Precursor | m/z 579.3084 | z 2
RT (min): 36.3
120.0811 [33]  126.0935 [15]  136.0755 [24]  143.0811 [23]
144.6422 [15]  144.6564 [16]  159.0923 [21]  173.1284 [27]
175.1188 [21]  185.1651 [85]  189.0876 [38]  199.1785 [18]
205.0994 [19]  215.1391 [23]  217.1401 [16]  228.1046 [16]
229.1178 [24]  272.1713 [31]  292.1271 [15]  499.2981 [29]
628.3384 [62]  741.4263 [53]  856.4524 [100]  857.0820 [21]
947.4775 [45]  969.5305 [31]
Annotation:
175.12	y1
189.09	b2
215.14	internal-TL
229.12	internal-LD
272.17	y2
499.30	y4
628.34	y5
741.43	y6
856.45	y7
969.53	y8
Best hit: STLDLENLPR
Conf.: 0.90
Elemental formula: C49H84N14O18; Error: -5.7 ppm; Bond coverage: 7 of 9; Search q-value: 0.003; Residues the ladder does not order: S1-T2, N7-L8

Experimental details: The study's record names Escherichia coli and Saccharomyces cerevisiae. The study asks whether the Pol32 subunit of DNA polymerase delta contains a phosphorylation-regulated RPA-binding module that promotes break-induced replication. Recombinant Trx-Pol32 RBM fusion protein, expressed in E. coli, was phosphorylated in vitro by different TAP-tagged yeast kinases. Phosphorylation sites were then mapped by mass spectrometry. Sample conditions: material: recombinant Trx-Pol32 RBM (aa 248-264) fusion protein expressed in E. coli; treatment: in vitro kinase reaction with TAP-tagged Cdc5. Digestion was done with trypsin. MS2 spectra: HCD, acquired on Orbitrap Exploris 480.